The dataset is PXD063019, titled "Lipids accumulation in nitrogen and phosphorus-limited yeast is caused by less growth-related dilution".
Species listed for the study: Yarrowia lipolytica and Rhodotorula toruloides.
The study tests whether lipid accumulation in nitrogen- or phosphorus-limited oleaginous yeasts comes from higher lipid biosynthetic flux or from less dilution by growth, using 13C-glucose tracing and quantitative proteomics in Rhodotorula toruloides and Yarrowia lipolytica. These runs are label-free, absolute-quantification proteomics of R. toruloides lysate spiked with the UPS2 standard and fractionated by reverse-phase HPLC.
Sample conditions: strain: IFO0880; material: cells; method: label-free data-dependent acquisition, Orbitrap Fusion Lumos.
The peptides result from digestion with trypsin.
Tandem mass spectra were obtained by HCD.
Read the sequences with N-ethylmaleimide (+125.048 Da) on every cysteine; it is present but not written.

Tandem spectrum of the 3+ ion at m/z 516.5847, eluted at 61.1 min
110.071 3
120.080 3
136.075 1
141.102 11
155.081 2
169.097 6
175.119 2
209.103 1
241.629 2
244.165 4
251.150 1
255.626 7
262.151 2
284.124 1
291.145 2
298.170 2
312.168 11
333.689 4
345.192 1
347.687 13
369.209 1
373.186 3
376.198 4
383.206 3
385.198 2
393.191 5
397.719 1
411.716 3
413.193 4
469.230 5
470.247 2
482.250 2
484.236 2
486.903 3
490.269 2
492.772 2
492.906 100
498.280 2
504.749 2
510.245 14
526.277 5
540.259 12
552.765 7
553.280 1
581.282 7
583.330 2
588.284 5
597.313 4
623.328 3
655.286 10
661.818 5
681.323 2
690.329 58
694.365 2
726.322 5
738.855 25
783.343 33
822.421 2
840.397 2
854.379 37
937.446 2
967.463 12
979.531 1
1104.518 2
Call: APGFAHLAGADFMSR
Probability correct: 99%
Elemental formula: C69H102N20O19S; Monoisotopic mass: 1546.7351 Da; Cleavages seen: 14 of 14; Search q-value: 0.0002; Precursor neutral mass: 1546.732 Da; Residues whose order the peaks leave open: none
Fragment ions: 110.071 = Imm-H | 120.080 = Imm-F | 141.102 = a2+ | 155.081 = PG internal | 169.097 = b2+ | 175.119 = y1+ | 209.103 = AH internal | 251.150 = HL internal | 262.151 = y2+ | 291.145 = b6++ | 345.192 = a4+ | 347.687 = b7++ | 373.186 = b4+ | 383.206 = b8++ | 393.191 = y3+ | 411.716 = b9++ | 413.193 = GFAH internal | 484.236 = y9++ | 492.906 = y14+++ | 504.749 = b11++ | 510.245 = PGFAH internal | 540.259 = y4+ | 552.765 = y10++ | 581.282 = b6+ | 588.284 = y11++ | 623.328 = PGFAHL internal | 655.286 = y5+ | 661.818 = y12++ | 681.323 = y13-H2O++ | 690.329 = y13++ | 694.365 = b7+ | 726.322 = y6+ | 738.855 = y14++ | 783.343 = y7+ | 822.421 = b9+ | 854.379 = y8+ | 967.463 = y9+ | 1104.518 = y10+